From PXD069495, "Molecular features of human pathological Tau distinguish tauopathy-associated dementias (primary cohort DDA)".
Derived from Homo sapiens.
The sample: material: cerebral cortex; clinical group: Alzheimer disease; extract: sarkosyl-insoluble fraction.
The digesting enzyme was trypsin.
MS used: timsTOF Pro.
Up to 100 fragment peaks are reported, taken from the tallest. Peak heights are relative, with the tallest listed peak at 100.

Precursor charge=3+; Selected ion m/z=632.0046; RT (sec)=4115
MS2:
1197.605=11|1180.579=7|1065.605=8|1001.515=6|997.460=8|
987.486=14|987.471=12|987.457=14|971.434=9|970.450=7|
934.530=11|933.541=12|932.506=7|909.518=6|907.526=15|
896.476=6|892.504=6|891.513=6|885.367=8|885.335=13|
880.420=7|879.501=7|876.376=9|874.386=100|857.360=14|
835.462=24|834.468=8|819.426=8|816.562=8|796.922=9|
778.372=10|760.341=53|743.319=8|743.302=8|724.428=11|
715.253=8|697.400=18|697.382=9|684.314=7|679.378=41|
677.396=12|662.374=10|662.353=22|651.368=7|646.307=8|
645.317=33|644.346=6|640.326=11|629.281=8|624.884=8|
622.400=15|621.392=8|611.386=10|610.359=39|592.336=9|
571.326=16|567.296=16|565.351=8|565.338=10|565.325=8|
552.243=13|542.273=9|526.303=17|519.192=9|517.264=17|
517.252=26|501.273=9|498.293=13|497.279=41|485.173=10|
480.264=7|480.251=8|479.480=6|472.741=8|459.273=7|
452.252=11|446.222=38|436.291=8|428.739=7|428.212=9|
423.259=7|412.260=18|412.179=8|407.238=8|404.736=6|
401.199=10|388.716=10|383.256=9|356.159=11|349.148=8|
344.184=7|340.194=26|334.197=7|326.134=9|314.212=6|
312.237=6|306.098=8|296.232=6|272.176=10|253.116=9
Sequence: QASPLISPLLNDQAC(pam)PR
Certainty: secure, 99%
Modifications: propionamide on C15 | Molecular formula: C81H136N24O26S | Monoisotopic mass: 1892.9778 Da | Matched intensity: 39% | Source protein: FERM, ARHGEF and pleckstrin domain-containing protein 1 (FARP1, Q9Y4F1) | Residues: 508-524 | Protein's organism: Homo sapiens | Order taken from the database: Q1-L5, P8-L9, P16-R17
Peak assignments: 272.176: y2; 428.212: y3-H2O; 446.222: y3; 480.251: b5-NH3; 497.279: b5; 517.252: y4; 542.273: y9-NH3++; 592.336: b6-H2O; 610.359: b6; 645.317: y5; 679.378: b7-H2O; 697.382: b7; 743.319: y6-NH3; 760.341: y6; 857.360: y7-NH3; 874.386: y7; 907.526: b9; 970.450: y8-NH3; 987.471: y8; 1180.579: y10-NH3; 1197.605: y10